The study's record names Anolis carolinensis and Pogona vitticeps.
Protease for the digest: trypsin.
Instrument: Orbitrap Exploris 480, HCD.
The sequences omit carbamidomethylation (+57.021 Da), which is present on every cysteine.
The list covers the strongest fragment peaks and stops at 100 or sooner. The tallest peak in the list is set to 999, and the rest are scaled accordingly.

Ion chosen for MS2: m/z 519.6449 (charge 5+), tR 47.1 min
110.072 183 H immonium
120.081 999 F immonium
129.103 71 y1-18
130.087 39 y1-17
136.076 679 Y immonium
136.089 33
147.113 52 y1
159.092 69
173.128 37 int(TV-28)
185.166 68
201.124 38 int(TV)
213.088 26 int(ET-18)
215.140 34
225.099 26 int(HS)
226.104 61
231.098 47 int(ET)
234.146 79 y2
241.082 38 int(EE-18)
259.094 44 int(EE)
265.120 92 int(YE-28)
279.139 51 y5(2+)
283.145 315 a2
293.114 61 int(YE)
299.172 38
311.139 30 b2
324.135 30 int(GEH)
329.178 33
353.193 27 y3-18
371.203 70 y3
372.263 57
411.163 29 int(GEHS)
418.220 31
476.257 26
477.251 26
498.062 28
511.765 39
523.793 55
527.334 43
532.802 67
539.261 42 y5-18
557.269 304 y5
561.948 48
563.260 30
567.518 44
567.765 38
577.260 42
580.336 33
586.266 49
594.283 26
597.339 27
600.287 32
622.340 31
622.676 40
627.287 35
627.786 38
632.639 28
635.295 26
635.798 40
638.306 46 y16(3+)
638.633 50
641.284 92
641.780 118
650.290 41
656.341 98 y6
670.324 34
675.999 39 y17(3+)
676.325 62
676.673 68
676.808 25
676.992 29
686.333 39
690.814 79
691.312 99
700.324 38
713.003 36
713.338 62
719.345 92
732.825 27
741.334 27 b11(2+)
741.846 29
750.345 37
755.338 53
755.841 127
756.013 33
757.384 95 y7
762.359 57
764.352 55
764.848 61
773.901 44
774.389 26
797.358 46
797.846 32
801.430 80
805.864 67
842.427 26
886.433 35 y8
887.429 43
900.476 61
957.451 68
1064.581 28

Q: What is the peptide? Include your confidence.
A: FYEEIDDHERFQVETVGEHSK - 0.99

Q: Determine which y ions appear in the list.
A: y1, y2, y3, y5, y6, y7, y8, y16 and y17.

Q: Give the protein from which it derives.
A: Myomesin-2 (MYOM2, A0A6J0SPQ0, Pogona vitticeps), residues 938 to 958.

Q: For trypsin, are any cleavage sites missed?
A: 1; cleavage was missed after R10.

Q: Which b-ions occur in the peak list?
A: b2 and b11.